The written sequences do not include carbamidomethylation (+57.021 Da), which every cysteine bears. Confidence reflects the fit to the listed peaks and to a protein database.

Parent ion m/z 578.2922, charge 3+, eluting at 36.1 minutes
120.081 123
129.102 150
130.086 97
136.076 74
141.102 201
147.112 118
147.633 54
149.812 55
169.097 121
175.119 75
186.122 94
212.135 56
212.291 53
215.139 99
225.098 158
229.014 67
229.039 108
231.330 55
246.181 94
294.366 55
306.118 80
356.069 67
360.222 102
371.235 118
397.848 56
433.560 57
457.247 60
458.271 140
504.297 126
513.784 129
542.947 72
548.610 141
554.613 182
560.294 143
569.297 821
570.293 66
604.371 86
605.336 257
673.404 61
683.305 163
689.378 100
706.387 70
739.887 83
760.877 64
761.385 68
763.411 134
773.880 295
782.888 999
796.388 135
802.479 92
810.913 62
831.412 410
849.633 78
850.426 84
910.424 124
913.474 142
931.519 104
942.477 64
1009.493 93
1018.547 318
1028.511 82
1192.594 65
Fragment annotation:
175.12: y1
371.24: y3
186.12: y3²⁺
458.27: y4
605.34: y5
706.39: y6
763.41: y7
850.43: y8
1192.59: y12
782.89: y15²⁺
831.41: y16²⁺
554.61: y16³⁺
169.10: b2
796.39: b8
773.88: y15-H2O²⁺
141.10: a2
120.08: imm(F)
Best match: APSERPGTSSGTFSPVR (99%)
Modified residues: none
Precursor error: +0.4 ppm
Share of listed intensity explained: 41%
Organism: Homo sapiens
Observed mass: 1731.855 Da

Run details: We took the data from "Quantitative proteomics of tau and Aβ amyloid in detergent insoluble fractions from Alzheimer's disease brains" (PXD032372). This sample is of Homo sapiens origin. Conditions of this sample: material: frontal cortex; clinical group: Alzheimer's disease. Proteolysis was carried out with trypsin. Acquisition: HCD on Orbitrap Eclipse.